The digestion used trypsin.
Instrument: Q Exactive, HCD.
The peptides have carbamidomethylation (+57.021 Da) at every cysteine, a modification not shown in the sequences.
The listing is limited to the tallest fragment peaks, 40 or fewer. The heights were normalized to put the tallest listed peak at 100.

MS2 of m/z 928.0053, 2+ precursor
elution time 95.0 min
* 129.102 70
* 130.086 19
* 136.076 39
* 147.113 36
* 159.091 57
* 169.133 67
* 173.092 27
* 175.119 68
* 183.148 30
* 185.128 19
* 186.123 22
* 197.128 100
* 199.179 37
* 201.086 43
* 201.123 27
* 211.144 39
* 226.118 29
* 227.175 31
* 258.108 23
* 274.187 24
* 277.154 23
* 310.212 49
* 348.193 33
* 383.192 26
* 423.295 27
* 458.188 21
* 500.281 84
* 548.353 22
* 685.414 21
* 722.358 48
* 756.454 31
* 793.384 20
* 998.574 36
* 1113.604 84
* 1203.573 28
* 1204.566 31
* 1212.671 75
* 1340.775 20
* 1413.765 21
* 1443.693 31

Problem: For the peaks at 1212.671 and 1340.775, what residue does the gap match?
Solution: Difference 128.104, in line with lysine (K) (residue mass 128.095).

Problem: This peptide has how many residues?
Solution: Length: 16 residues.

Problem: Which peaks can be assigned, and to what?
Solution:
173.092  a2
175.119  y1
201.086  b2
383.192  b4-H2O
548.353  y4
685.414  y5
756.454  y6
998.574  y8
1113.604  y9
1212.671  y10
1340.775  y11

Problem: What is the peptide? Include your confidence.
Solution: EALSNKVDELAHFLLR (confidence 99%)